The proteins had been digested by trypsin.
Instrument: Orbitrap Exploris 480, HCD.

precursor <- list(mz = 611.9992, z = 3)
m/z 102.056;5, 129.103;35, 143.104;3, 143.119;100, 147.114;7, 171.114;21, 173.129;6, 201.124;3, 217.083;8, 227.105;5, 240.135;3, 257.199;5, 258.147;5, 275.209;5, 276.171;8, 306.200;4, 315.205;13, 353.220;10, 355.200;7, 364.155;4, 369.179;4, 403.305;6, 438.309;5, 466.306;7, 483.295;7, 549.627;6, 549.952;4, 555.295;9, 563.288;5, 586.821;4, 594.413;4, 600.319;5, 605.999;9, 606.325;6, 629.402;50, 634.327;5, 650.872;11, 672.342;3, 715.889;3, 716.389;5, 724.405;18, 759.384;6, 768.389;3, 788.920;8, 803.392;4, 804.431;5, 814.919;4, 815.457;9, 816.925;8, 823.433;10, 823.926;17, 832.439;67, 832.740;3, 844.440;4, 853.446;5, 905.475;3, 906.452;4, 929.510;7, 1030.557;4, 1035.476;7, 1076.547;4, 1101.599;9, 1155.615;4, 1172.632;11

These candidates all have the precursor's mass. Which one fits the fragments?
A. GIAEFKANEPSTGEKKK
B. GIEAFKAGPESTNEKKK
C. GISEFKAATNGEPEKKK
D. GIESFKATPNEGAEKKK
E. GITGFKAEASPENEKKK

C
Matches among the b and y ions: 6 for A, 6 for B, 20 for C, 11 for D and 8 for E.

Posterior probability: 99%
Ion assignments:
102.056,Imm-E
129.103,y1-H2O
143.119,a2
147.114,y1
171.114,b2
173.129,IS-CO internal
201.124,IS internal
217.083,SE internal
227.105,EP internal
240.135,b3-H2O
257.199,y2-H2O
258.147,b3
275.209,y2
276.171,FK internal
306.200,y5-H2O++
315.205,y5++
355.200,PEK internal
364.155,SEF internal
369.179,b4-H2O
403.305,y3
483.295,PEKK internal
555.295,y15+++
586.821,y11++
605.999,parent-H2O+++
606.325,parent-NH3+++
629.402,y5
650.872,y12++
715.889,y13-NH3++
724.405,y13++
788.920,y14++
804.431,b8
823.433,y15-H2O++
823.926,y15-NH3++
832.439,y15++
844.440,b16++
905.475,b9
929.510,y8
1030.557,y9
1076.547,b11
1101.599,y10
1155.615,y11-NH3
1172.632,y11